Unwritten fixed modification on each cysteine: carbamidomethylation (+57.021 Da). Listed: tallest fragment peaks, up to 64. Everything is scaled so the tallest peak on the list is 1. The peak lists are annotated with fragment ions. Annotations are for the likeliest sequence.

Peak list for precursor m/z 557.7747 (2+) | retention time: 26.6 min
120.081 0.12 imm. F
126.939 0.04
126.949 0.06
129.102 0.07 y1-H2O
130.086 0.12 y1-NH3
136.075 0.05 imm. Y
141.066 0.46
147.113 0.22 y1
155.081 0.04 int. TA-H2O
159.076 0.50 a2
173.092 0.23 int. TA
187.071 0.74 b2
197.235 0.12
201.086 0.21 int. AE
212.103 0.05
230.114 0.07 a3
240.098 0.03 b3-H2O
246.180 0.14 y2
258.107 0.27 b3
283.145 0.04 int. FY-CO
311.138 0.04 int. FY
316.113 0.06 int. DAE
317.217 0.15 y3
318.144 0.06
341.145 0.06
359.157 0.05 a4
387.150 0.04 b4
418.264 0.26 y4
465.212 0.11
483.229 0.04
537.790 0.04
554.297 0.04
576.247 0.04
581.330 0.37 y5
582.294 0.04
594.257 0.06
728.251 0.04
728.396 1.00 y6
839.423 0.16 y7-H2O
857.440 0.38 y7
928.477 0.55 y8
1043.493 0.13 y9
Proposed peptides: {"ADAEFYTAVK": 0.99}
Chemical formula: C51H75N11O17; Mass error: +0.5 ppm; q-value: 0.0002; Measured neutral mass: 1113.535 Da; Residues whose order the peaks leave open: none

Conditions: Cleavage enzyme: trypsin. Fragmented using HCD.